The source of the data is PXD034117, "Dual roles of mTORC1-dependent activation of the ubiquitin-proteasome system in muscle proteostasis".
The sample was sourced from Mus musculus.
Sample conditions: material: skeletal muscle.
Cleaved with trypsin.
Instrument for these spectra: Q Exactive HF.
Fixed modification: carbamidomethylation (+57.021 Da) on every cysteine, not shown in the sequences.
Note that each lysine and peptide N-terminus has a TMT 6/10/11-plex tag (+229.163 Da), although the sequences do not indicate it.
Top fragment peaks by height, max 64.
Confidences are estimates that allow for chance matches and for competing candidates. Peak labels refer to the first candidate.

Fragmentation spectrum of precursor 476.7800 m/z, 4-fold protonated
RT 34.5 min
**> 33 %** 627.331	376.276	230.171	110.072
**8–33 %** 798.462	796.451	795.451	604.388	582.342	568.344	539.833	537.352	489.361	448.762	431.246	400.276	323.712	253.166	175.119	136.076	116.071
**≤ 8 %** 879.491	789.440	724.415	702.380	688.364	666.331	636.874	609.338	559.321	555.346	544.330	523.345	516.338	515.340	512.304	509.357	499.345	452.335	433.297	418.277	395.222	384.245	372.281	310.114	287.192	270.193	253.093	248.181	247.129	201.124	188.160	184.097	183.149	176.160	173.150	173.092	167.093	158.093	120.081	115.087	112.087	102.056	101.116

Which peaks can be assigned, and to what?
y1 +K 376.276
y2 +I 489.361
y3 +D 604.388
y5 +GH 798.462
b2 +PG 384.245
b3 +Q 512.304
b4 +D 627.331
b6++ +IR 448.762
b9++ +PIG 582.342
y4-NH3 724.415
b6-NH3 879.491
internal HD 253.093
internal IR 270.193
internal GHD 310.114
immonium H 110.072
immonium R-NH3 112.087
intact tag 230.171

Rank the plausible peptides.
  PGQDIRPIGHDIK (prob. 0.90)

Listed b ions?
b2, b3, b4, b6 and b9.

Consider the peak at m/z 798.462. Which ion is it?
For m/z 798.462, the assignment is y5: the last 5 residues (GHDIK), charge 1+.

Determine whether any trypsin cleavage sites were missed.
Zero missed sites.

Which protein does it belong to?
Gephyrin (Gphn, Q8BUV3), residues 486 to 498.